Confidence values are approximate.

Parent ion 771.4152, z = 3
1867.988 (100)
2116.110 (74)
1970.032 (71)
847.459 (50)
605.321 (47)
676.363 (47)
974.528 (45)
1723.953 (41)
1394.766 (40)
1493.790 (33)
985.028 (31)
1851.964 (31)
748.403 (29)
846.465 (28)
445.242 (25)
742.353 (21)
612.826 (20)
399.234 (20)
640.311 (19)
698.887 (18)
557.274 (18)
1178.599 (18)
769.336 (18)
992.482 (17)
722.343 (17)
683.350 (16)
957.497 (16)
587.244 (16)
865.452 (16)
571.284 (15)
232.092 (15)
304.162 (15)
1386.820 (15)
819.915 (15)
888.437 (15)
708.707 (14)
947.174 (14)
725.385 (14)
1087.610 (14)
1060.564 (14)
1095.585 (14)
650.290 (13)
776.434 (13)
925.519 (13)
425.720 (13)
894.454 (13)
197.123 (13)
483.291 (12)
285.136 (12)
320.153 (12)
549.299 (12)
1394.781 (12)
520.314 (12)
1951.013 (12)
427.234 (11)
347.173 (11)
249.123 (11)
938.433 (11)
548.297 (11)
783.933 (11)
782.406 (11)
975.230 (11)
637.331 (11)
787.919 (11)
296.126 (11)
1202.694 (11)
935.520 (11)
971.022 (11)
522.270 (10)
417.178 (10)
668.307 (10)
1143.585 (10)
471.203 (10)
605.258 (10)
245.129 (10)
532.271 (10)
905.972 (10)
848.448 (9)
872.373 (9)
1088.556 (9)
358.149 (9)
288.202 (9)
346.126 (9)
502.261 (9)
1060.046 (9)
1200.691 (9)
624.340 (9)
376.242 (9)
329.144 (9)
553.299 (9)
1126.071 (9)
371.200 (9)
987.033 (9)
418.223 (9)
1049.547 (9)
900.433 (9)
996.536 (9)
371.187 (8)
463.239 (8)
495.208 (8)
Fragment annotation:
232.092,int. GSS
427.234,b_4-H2O
445.242,b_4
502.261,b_5
548.297,y_5
571.284,b_6-H2O
605.321,y_6
676.363,y_7
725.385,b_14-NH3++
846.465,y_9
900.433,b_9-H2O
905.972,y_18++
957.497,y_10-NH3
974.528,y_10
985.028,y_20++
1049.547,y_21-H2O++
1087.610,y_11
1200.691,y_12
1394.781,y_14
1723.953,y_17
1851.964,b_19
1867.988,y_19
1951.013,y_20-H2O
2116.110,y_21
Putative IDs:
1. [Delta:H(2)C(2)]-VAFTGSTEVGHLIQVAAGSSNLK - 0.85
Mods: an acetaldehyde adduct on the N-terminus | Share of listed intensity explained: 37% | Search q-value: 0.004 | Species: Mus musculus | Observed mass: 2311.224 Da | Order not fixed by the main ion series: V1-A2, T7-V9, G10-H11, V15-A16, S20-K23

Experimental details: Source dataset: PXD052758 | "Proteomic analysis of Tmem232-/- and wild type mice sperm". The sample comes from Mus musculus. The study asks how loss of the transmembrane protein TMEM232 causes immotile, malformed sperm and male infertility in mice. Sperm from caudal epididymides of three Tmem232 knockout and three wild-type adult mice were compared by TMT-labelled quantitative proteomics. Conditions of this sample: material: sperm from caudal epididymis; time: 8 weeks old; multiplexed genotypes: Tmem232 knockout and wild type. enzyme=trypsin. Instrument = timsTOF Pro. Peaks come from MaxQuant's processed lists, in which most multiply charged fragments are given as 1+.